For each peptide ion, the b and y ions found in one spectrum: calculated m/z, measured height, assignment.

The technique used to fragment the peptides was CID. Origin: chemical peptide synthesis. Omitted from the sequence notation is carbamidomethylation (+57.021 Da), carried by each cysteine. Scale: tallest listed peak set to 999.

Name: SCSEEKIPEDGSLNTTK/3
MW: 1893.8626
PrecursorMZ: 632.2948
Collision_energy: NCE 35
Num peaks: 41
232.129 1 y4++
248.070 106 b2+
248.160 106 y2+
332.187 1 y6++
335.102 19 b3+
349.208 9 y3+
360.698 6 y7++
361.145 6 b6++
418.211 28 y8++
463.251 24 y4+
464.145 23 b4+
466.213 16 b8++
482.733 52 y9++
531.259 880 y10++
576.335 47 y5+
587.801 39 y11++
588.248 81 b10++
593.187 21 b5+
616.759 29 b11++
651.849 33 y12++
660.275 16 b12++
663.367 42 y6+
716.370 108 y13++
716.817 108 b13++
720.389 94 y7+
721.282 103 b6+
773.838 19 b14++
780.891 55 y14++
824.362 999 b15++
824.407 999 y15++
834.366 397 b7+
835.416 257 y8+
874.886 10 b16++
904.423 2 y16++
931.419 11 b8+
964.458 47 y9+
1060.462 15 b9+
1061.511 111 y10+
1174.595 1 y11+
1175.489 4 b10+
1302.690 1 y12+

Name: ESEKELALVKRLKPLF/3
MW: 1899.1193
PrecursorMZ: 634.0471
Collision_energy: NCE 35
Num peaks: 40
217.082 7 b2+
279.170 55 y2+
302.135 1 b5++
309.205 3 y5++
346.124 9 b3+
376.223 431 y3+
387.255 29 y6++
394.195 263 b7++
450.737 10 b8++
451.303 80 y7++
474.219 26 b4+
500.837 130 y8++
504.318 71 y4+
557.379 140 y9++
564.319 104 b10++
592.898 161 y10++
603.262 72 b5+
617.402 135 y5+
642.370 22 b11++
649.440 340 y11++
698.912 116 b12++
713.961 999 y12++
716.346 33 b6+
762.959 619 b13++
773.503 54 y6+
778.008 421 y13++
787.383 31 b7+
811.485 93 b14++
842.530 204 y14++
868.027 784 b15++
900.467 31 b8+
901.598 102 y7+
999.536 18 b9+
1000.667 44 y8+
1113.751 17 y9+
1127.631 3 b10+
1184.788 4 y10+
1283.732 1 b11+
1297.872 2 y11+
1396.816 4 b12+

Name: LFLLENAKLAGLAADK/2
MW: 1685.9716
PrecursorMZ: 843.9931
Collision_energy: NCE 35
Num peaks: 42
261.160 199 b2+
262.140 81 y2+
333.177 137 y3+
374.244 268 b3+
379.724 6 y8++
404.214 240 y4+
443.771 16 y9++
465.276 3 b8++
487.328 82 b4+
517.298 106 y5+
521.818 16 b9++
536.311 29 y11++
557.337 9 b10++
574.320 531 y6+
585.848 33 b11++
600.833 163 y12++
616.370 90 b5+
642.390 47 b12++
645.357 535 y7+
657.375 322 y13++
677.908 16 b13++
713.917 999 y14++
730.413 92 b6+
758.441 725 y8+
770.940 50 b15++
787.451 213 y15++
801.451 265 b7+
886.536 578 y9+
929.545 96 b8+
957.573 412 y10+
1042.630 338 b9+
1071.616 930 y11+
1113.667 448 b10+
1170.688 110 b11+
1200.658 955 y12+
1283.772 240 b12+
1313.742 347 y13+
1354.809 168 b13+
1425.846 160 b14+
1426.826 195 y14+
1540.873 313 b15+
1573.895 1 y15+

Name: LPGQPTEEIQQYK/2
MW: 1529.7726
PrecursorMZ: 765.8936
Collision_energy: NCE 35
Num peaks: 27
268.166 8 b3+
310.176 36 y2+
396.224 165 b4+
438.235 26 y3+
469.235 4 y7++
493.277 4 b5+
519.759 1 y8++
566.293 41 y4+
568.285 124 y9++
594.325 11 b6+
632.314 11 y10++
660.825 12 y11++
679.377 58 y5+
709.352 549 y12++
723.367 24 b7+
808.420 67 y6+
852.410 49 b8+
937.463 44 y7+
965.494 50 b9+
1038.510 35 y8+
1093.552 39 b10+
1135.563 999 y9+
1221.611 44 b11+
1263.622 12 y10+
1320.643 108 y11+
1384.674 24 b12+
1417.696 7 y12+

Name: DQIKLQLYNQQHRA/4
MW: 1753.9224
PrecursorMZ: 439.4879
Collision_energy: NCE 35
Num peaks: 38
171.096 2 y4+++
192.111 5 y3++
243.140 13 b4++
244.093 390 b2+
246.156 8 y2+
256.140 2 y4++
299.682 9 b5++
306.151 10 y7+++
320.170 4 y5++
343.846 13 y8+++
357.177 78 b3+
363.711 40 b6++
377.191 33 y6++
383.215 27 y3+
386.532 17 y9+++
420.253 734 b7++
424.227 56 y10+++
466.925 999 y11+++
485.272 7 b4+
504.620 37 y12+++
511.274 10 y4+
515.265 94 y8++
547.306 37 y13+++
558.806 9 b9++
579.294 39 y9++
598.356 6 b5+
622.835 16 b10++
635.836 41 y10++
639.332 4 y5+
686.865 1 b11++
699.884 7 y11++
726.414 6 b6+
753.375 2 y6+
755.394 1 b12++
756.426 1 y12++
839.499 1 b7+
916.438 1 y7+
1002.562 1 b8+